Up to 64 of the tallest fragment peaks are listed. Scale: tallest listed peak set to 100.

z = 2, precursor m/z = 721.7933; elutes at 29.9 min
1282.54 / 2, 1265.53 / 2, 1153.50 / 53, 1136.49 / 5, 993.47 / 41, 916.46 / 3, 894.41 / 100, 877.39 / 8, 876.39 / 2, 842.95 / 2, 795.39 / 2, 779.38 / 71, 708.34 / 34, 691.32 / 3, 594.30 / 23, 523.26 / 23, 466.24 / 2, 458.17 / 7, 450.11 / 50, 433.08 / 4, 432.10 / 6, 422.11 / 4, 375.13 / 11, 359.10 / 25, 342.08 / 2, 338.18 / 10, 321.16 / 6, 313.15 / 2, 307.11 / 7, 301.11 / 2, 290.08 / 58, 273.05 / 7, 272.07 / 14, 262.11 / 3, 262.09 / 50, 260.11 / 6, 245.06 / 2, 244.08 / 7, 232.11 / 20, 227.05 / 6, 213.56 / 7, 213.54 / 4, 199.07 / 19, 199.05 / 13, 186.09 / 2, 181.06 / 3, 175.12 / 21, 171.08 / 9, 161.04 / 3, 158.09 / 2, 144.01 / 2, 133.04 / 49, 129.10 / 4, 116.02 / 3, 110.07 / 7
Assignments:
175.12,y(1) +R
338.18,y(2) +Y
466.24,y(3) +Q
523.26,y(4) +G
594.30,y(5) +A
708.34,y(6) +N
779.38,y(7) +A
894.41,y(8) +D
993.47,y(9) +V
1153.50,y(10) +C[+57.0215]
290.08,b(2) +C[+57.0215]E
450.11,b(3) +C[+57.0215]
158.09,y(1)-NH3
321.16,y(2)-NH3
691.32,y(6)-NH3
876.39,y(8)-H2O
877.39,y(8)-NH3
1136.49,y(10)-NH3
272.07,b(2)-H2O
432.10,b(3)-H2O
133.04,a(1)
262.09,a(2)
422.11,a(3)
186.09,int AN
232.11,int C[+57.0215]V-CO
260.11,int C[+57.0215]V
301.11,int DAN
375.13,int C[+57.0215]VD
Best match: C[+57.0215]EC[+57.0215]VDANAGQYR
Estimated confidence: 0.99
Elemental formula: C56H87N19O22S2 | Theoretical neutral mass: 1441.5714 Da | Precursor error: +0.4 ppm | Backbone bonds with an ion: 10 of 11 | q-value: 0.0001 | Protein's organism: Dreissena polymorpha | Neutral mass: 1441.572 Da | Stretches of unproven order: C1-E2

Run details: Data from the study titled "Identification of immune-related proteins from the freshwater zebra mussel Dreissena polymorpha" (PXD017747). Source species: Dreissena polymorpha. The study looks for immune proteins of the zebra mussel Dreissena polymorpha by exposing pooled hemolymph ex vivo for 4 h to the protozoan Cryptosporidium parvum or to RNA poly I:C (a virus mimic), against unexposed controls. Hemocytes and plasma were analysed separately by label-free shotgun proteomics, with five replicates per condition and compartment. Cleaved with trypsin. The mass spectrometer used for acquisition was Q Exactive HF.